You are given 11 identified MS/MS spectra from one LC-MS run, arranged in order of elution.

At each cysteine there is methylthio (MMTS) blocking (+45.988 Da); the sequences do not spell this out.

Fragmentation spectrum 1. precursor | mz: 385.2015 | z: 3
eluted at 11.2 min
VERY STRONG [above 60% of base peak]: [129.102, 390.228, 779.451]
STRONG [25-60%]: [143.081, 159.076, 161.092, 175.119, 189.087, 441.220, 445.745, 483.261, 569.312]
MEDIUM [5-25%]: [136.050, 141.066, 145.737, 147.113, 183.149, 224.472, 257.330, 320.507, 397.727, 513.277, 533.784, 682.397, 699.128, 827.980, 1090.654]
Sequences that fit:
1. STGEPLKHER (confidence 99%)
Matched intensity: 64%
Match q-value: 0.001
Interpreted peaks: 141.07 is internal-TG-H2O; 159.08 is internal-TG; 161.09 is a2+; 175.12 is y1+; 189.09 is b2+; 390.23 is y6++; 441.22 is y3+; 445.75 is y7-H2O++; 483.26 is y8++; 533.78 is y9++; 569.31 is y4+; 682.40 is y5+; 779.45 is y6+

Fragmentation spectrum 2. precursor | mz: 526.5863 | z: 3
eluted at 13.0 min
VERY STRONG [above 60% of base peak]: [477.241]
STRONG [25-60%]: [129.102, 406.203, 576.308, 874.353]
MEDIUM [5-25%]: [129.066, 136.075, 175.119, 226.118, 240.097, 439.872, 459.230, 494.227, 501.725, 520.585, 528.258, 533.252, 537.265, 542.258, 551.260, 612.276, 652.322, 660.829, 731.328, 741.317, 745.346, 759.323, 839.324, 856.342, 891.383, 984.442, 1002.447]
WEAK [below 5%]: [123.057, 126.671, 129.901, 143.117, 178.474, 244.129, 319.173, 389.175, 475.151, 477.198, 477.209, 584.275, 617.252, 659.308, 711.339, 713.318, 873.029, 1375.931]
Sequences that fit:
1. EQSREEDKVASGSR (confidence 99%)
Matched intensity: 66%
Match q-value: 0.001
Interpreted peaks: 175.12 is y1+; 240.10 is b2-H2O+; 244.13 is internal-DK; 319.17 is y3+; 389.18 is y4-NH3+; 406.20 is y4+; 459.23 is y5-H2O+; 477.24 is y5+; 501.73 is b8++; 520.59 is p-H2O+++; 542.26 is b9-H2O++; 551.26 is b9++; 576.31 is y6+; 612.28 is b5-H2O+; 652.32 is y12-NH3++; 660.83 is y12++; 731.33 is a6+; 741.32 is b6-H2O+; 759.32 is b6+; 856.34 is b7-H2O+; 874.35 is b7+; 984.44 is b8-H2O+; 1002.45 is b8+

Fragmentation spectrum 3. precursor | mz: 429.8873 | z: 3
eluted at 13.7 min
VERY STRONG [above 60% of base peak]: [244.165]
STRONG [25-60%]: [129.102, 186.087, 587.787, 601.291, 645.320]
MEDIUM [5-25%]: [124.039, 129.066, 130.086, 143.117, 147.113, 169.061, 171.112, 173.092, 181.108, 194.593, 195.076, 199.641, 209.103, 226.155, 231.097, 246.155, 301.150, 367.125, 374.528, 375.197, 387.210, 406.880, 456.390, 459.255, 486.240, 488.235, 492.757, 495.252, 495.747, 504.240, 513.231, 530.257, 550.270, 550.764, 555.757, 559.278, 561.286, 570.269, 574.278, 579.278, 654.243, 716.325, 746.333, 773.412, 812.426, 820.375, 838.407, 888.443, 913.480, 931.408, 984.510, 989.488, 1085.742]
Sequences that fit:
1. IGQTDKADSQPK (confidence 99%)
Matched intensity: 58%
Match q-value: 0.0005
Interpreted peaks: 129.10 is y1-H2O+; 130.09 is y1-NH3+; 143.12 is a2+; 147.11 is y1+; 171.11 is b2+; 186.09 is internal-GQ; 226.16 is y2-H2O+; 244.17 is y2+; 387.21 is y7++; 459.26 is y4+; 486.24 is y9-H2O++; 495.25 is y9++; 550.27 is y10-H2O++; 550.76 is y10-NH3++; 559.28 is y10++; 574.28 is y5+; 579.28 is y11-NH3++; 587.79 is y11++; 645.32 is y6+; 773.41 is y7+; 888.44 is y8+; 989.49 is y9+

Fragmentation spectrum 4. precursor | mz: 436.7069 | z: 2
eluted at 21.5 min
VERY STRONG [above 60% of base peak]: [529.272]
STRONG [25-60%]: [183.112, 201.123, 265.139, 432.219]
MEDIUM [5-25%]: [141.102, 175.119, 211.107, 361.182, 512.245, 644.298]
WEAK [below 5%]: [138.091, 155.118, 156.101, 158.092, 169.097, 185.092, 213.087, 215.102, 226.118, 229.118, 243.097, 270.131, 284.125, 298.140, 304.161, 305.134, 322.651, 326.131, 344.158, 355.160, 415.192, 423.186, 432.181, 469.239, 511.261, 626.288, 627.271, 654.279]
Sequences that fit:
1. EVDPAGER (confidence 99%)
Matched intensity: 83%
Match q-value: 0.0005
Interpreted peaks: 141.10 is internal-PA-CO; 158.09 is y1-NH3+; 169.10 is internal-PA; 175.12 is y1+; 185.09 is internal-DP-CO; 201.12 is a2+; 211.11 is b2-H2O+; 213.09 is internal-DP; 215.10 is internal-VD; 226.12 is internal-PAG; 229.12 is b2+; 265.14 is y5++; 284.13 is internal-DPA; 304.16 is y2+; 322.65 is y6++; 326.13 is b3-H2O+; 344.16 is y3-NH3+; 355.16 is internal-PAGE; 361.18 is y3+; 415.19 is y4-NH3+; 423.19 is b4-H2O+; 432.22 is y4+; 511.26 is y5-H2O+; 529.27 is y5+; 626.29 is y6-H2O+; 627.27 is y6-NH3+; 644.30 is y6+

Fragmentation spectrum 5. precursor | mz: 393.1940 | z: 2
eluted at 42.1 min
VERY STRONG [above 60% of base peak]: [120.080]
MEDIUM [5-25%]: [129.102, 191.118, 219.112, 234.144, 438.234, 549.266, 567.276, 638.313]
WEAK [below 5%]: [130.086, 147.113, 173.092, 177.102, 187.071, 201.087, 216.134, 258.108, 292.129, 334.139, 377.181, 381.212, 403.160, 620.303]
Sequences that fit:
1. FAEGFSK (confidence 99%)
Matched intensity: 98%
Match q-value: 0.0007
Interpreted peaks: 120.08 is imm(F); 129.10 is y1-H2O+; 130.09 is y1-NH3+; 147.11 is y1+; 173.09 is internal-AE-CO; 187.07 is internal-EG; 191.12 is a2+; 201.09 is internal-AE; 216.13 is y2-H2O+; 219.11 is b2+; 234.14 is y2+; 258.11 is internal-AEG; 292.13 is internal-GFS; 334.14 is internal-EGF; 381.21 is y3+; 438.23 is y4+; 549.27 is y5-H2O+; 567.28 is y5+; 620.30 is y6-H2O+; 638.31 is y6+

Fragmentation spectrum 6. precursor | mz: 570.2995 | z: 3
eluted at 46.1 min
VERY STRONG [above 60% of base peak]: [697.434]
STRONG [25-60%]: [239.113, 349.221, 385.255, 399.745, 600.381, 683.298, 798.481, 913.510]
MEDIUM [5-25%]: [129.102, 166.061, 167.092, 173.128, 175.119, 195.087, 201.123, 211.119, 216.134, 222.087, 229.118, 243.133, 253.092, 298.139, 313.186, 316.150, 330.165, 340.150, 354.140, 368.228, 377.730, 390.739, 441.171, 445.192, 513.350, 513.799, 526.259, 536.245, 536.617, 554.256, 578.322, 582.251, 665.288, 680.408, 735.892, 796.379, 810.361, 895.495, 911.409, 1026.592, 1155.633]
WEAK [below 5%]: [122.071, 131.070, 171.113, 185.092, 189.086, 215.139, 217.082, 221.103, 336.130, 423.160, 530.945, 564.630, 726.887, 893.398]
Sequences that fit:
1. THDSIELDTPSKPLR (confidence 99%)
Matched intensity: 85%
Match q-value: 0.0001
Interpreted peaks: 173.13 is internal-SI-CO; 175.12 is y1+; 185.09 is internal-PS; 189.09 is internal-DT-CO; 201.12 is internal-SI; 211.12 is a2+; 215.14 is internal-IE-CO; 216.13 is internal-SK; 217.08 is internal-DT; 221.10 is b2-H2O+; 229.12 is internal-LD; 239.11 is b2+; 243.13 is internal-IE; 253.09 is internal-HD; 298.14 is internal-DSI-H2O; 313.19 is internal-PSK; 316.15 is internal-DSI; 330.17 is internal-SIE; 336.13 is b3-H2O+; 349.22 is y6++; 354.14 is b3+; 368.23 is y3-NH3+; 385.26 is y3+; 390.74 is y7-H2O++; 399.75 is y7++; 423.16 is b4-H2O+; 441.17 is b4+; 445.19 is internal-DSIE; 513.35 is y4+; 513.80 is y9++; 526.26 is a5+; 536.25 is b5-H2O+; 536.62 is y14+++; 554.26 is b5+; 578.32 is y10++; 600.38 is y5+; 665.29 is b6-H2O+; 680.41 is y6-NH3+; 683.30 is b6+; 697.43 is y6+; 726.89 is y13-H2O++; 735.89 is y13++; 796.38 is b7+; 798.48 is y7+; 893.40 is b8-H2O+; 895.50 is y8-H2O+; 911.41 is b8+; 913.51 is y8+; 1026.59 is y9+; 1155.63 is y10+

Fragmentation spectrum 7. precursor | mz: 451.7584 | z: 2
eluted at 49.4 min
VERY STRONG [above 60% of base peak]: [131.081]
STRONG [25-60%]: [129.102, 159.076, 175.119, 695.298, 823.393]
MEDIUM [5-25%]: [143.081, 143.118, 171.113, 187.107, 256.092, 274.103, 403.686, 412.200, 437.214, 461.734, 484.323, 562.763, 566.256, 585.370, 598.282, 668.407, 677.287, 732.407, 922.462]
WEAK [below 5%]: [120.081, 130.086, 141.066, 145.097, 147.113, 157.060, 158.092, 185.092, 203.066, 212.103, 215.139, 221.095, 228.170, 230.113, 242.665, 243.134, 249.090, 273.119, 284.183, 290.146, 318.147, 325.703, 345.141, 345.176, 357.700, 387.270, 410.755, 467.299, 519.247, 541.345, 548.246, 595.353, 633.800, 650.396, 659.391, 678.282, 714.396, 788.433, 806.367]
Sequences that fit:
1. GLM(ox)TPIVR (confidence 99%)
Matched intensity: 21%
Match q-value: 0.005
Interpreted peaks: 143.12 is a2+; 158.09 is y1-NH3+; 171.11 is b2+; 175.12 is y1+; 242.67 is y4++; 284.18 is y5-H2O++; 318.15 is b3+; 357.70 is y6-H2O++; 387.27 is y3+; 467.30 is y4-NH3+; 484.32 is y4+; 585.37 is y5+; 668.41 is y6-CH4SO+; 714.40 is y6-H2O+; 732.41 is y6+
Likely interfering peptide: SAASDVKEEFDR/3 at m/z 451.88, with 159.08 is b2+; 230.11 is b3+; 290.15 is y2+; 437.21 is y3+; 566.26 is y4+; 695.30 is y5+; 823.39 is y6+; 922.46 is y7+

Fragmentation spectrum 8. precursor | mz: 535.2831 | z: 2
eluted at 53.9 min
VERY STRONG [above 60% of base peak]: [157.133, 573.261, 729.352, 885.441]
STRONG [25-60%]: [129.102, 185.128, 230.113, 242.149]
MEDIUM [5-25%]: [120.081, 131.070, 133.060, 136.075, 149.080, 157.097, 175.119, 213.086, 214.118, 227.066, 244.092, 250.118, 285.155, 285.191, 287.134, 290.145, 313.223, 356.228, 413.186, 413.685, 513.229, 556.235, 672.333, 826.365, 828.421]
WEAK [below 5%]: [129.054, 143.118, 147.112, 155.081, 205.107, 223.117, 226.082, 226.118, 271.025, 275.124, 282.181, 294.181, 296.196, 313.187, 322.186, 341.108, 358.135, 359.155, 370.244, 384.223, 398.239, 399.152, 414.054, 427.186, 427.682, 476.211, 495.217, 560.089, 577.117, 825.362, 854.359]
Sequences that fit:
1. AIGVGVPGEDR (confidence 99%)
Matched intensity: 66%
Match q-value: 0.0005
Interpreted peaks: 129.10 is internal-GV-CO; 155.08 is internal-PG; 157.10 is internal-GV; 157.13 is a2+; 175.12 is y1+; 185.13 is b2+; 214.12 is internal-GVG; 242.15 is b3+; 287.13 is y5++; 290.15 is y2+; 313.19 is internal-GVGV; 370.24 is a5+; 398.24 is b5+; 399.15 is internal-PGED; 476.21 is y4+; 556.24 is y5-NH3+; 573.26 is y5+; 672.33 is y6+; 729.35 is y7+; 828.42 is y8+; 885.44 is y9+

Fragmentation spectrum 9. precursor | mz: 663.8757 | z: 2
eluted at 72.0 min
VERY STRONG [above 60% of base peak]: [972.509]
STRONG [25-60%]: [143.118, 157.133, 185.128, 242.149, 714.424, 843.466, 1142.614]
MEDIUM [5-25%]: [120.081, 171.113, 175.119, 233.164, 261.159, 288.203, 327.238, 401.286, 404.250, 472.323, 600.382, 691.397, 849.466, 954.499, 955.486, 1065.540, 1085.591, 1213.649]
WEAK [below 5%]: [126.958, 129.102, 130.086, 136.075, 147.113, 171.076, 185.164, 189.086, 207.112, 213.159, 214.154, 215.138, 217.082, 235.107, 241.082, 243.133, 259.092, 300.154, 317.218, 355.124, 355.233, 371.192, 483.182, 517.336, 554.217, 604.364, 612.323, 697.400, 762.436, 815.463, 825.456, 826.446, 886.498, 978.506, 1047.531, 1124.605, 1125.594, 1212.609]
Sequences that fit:
1. LAGIEENQALLR (confidence 90%)
Matched intensity: 76%
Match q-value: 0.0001
Interpreted peaks: 143.12 is internal-GI-CO; 157.13 is a2+; 171.11 is internal-GI; 175.12 is y1+; 185.13 is b2+; 214.15 is a3+; 215.14 is internal-IE-CO; 241.08 is internal-EE-H2O; 242.15 is b3+; 243.13 is internal-IE; 259.09 is internal-EE; 288.20 is y2+; 300.15 is internal-GIE; 327.24 is a4+; 355.23 is b4+; 371.19 is internal-AGIE; 401.29 is y3+; 472.32 is y4+; 600.38 is y5+; 697.40 is y6-NH3+; 714.42 is y6+; 825.46 is y7-H2O+; 826.45 is y7-NH3+; 843.47 is y7+; 954.50 is y8-H2O+; 955.49 is y8-NH3+; 972.51 is y8+; 1085.59 is y9+; 1124.61 is y10-H2O+; 1125.59 is y10-NH3+; 1142.61 is y10+; 1213.65 is y11+

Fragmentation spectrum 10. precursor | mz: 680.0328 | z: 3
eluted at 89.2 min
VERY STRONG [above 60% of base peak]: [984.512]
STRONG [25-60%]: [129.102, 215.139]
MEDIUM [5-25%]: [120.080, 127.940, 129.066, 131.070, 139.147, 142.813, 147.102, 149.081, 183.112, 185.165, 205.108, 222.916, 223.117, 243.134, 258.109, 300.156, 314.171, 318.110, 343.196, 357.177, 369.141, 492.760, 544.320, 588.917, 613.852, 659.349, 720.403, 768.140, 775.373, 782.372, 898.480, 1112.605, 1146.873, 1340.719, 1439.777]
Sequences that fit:
1. LEGAEVVDIKPLDDLGAQR (confidence 90%)
Matched intensity: 61%
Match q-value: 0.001
Interpreted peaks: 129.07 is internal-GA; 215.14 is a2+; 243.13 is b2+; 258.11 is internal-EGA; 300.16 is b3+; 314.17 is internal-VVD; 357.18 is internal-GAEV; 492.76 is y9++; 544.32 is y5+; 659.35 is y6+; 720.40 is y13++; 898.48 is y17++; 984.51 is y9+; 1112.61 is y10+; 1340.72 is y12+; 1439.78 is y13+

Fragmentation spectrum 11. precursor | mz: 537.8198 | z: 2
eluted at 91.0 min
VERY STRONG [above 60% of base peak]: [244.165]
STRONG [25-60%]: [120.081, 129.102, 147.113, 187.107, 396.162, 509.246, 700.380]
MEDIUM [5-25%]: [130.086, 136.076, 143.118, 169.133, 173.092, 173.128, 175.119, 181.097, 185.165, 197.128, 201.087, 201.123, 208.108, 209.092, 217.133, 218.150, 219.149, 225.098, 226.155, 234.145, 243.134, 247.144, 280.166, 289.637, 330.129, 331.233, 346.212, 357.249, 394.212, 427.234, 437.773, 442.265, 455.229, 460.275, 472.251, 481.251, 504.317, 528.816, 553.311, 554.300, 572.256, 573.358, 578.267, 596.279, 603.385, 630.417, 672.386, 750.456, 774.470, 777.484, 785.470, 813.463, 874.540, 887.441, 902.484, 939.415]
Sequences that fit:
1. QPVFVFIPK (confidence 99%)
Matched intensity: 46%
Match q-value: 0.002
Interpreted peaks: 120.08 is imm(F); 129.10 is y1-H2O+; 130.09 is y1-NH3+; 147.11 is y1+; 208.11 is b2-H2O+; 209.09 is b2-NH3+; 226.16 is y2-H2O+; 244.17 is y2+; 346.21 is internal-VFV; 357.25 is y3+; 394.21 is internal-FVF; 455.23 is b4-NH3+; 472.25 is b4+; 504.32 is y4+; 528.82 is p-H2O++; 553.31 is b5-H2O+; 554.30 is b5-NH3+; 603.39 is y5+; 700.38 is b6-H2O+; 750.46 is y6+; 813.46 is b7-H2O+

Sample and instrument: The sample was taken from Marchantia polymorpha. The proteins had been digested by trypsin. Instrument = Orbitrap Exploris 480; fragmentation = HCD.